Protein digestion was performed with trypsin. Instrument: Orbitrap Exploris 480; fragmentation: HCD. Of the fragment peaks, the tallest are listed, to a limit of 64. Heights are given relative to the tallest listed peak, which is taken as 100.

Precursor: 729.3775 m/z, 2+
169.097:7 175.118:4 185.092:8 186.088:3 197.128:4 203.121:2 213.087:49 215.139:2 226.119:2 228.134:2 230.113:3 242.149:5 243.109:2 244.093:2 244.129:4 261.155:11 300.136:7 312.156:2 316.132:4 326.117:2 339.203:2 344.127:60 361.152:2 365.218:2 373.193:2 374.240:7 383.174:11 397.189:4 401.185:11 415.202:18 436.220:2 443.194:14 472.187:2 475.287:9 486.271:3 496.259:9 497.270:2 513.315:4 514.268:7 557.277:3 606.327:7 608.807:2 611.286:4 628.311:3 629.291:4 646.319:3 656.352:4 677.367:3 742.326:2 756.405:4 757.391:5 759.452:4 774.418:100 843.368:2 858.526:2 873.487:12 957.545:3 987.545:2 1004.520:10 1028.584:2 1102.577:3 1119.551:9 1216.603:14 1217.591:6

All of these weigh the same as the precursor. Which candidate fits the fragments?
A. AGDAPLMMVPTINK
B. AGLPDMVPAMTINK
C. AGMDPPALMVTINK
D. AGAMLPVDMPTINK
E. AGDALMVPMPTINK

Chosen: B (AGLPDMVPAMTINK). The number of matched b and y ions is 4 for A, 13 for B, 4 for C, 3 for D and 4 for E.

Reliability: 0.99
Fragment assignments: y2 (261.155) | y3 (374.240) | y4 (475.287) | y5 (606.327) | y6 (677.367) | y7 (774.418) | y8 (873.487) | y9 (1004.520) | y10 (1119.551) | y11 (1216.603) | y11^2+ (608.807) | b3 (242.149) | b4 (339.203) | y2-NH3 (244.129) | y7-H2O (756.405) | y7-NH3 (757.391) | b5-H2O (436.220) | int. PA (169.097) | int. PD-CO (185.092) | int. VP (197.128) | int. PD (213.087) | int. TI (215.139) | int. IN (228.134) | int. PAM (300.136) | int. PDM (344.127) | int. PAMT (401.185) | int. PDMV (443.194) | int. PAMTI (514.268) | int. PDMVPA (611.286) | int. PAMTIN (628.311)